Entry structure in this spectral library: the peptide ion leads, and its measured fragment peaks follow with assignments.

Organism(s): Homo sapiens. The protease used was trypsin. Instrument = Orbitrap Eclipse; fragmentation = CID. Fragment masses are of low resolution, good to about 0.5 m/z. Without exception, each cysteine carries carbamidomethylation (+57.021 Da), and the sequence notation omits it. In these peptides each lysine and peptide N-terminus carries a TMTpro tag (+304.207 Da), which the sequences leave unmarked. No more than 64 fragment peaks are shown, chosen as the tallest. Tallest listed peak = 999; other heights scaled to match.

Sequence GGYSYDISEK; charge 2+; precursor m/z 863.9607
362.20 : 80 (b1+)
392.19 : 111
451.26 : 285 (y1+)
505.33 : 168
554.32 : 78 (a3+)
580.22 : 118 (y2+)
582.31 : 76 (b3+)
588.29 : 512
603.33 : 133
618.35 : 413
667.30 : 417 (y3+)
668.34 : 92 (y3+ iso1)
669.30 : 120 (b4+)
675.41 : 200
677.52 : 76
716.41 : 290
717.46 : 135
732.42 : 243
739.34 : 96
750.35 : 130
772.35 : 112
773.50 : 77
780.42 : 709 (y4+)
781.44 : 137 (y4+ iso1)
799.42 : 560
800.40 : 276
804.39 : 106 (a5+)
810.30 : 79
815.16 : 75
818.33 : 81
828.12 : 106
829.20 : 75
832.33 : 999 (b5+)
833.49 : 146 (b5+ iso1)
834.41 : 96
835.29 : 120
836.77 : 214
842.23 : 167
843.22 : 78
845.56 : 184
846.40 : 259
847.39 : 858
854.76 : 94 (p-H2O++)
895.42 : 118 (y5+)
947.35 : 780 (b6+)
948.37 : 211 (b6+ iso1)
1032.36 : 126
1058.47 : 120 (y6+)
1060.46 : 321 (b7+)
1061.42 : 83 (b7+ iso1)
1140.48 : 508
1145.46 : 137 (y7+)
1147.45 : 178 (b8+)
1276.48 : 220 (b9+)
1497.64 : 105
1565.63 : 210
1566.60 : 473
1567.63 : 322
1568.59 : 301
1569.65 : 475
1570.68 : 544
1571.66 : 616
1572.66 : 649
1573.60 : 206
Chance of being right: 0.99